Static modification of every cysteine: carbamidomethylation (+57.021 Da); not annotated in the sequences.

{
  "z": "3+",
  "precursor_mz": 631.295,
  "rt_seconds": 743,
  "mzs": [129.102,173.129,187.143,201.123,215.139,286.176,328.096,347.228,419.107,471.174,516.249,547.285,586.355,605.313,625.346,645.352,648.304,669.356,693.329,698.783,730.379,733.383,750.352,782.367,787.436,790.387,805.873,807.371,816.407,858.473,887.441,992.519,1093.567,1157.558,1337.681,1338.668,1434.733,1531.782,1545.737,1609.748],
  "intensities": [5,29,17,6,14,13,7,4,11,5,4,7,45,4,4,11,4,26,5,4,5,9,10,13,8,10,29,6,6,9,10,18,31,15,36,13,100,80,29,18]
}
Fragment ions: y1-18 = 129.102, a2 = 173.129, b2 = 201.123, y3 = 347.228, y6 = 586.355, y13-18^2+ = 693.329, y7 = 733.383, y10-64 = 992.519, y11-64 = 1093.567, y11 = 1157.558
Interpretation: TVQCM[+15.9949]VTGEHM[+15.9949]PAASIK (highly likely)
Mods: oxidation on M5 and oxidation on M11
Chemical formula: C77H130N22O27S3
Monoisotopic mass: 1890.8638 Da
Cleavages seen: 5 of 16
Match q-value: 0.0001
Observed mass: 1890.863 Da
Residues the ladder does not order: T1-V2, Q3-V6, T7-H10, P12-A14, S15-K17

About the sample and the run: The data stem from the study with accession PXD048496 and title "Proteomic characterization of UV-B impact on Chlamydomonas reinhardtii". Species of origin: Chlamydomonas reinhardtii. The protein sample was treated with trypsin for digestion. Measurements were performed with Q Exactive HF as the instrument.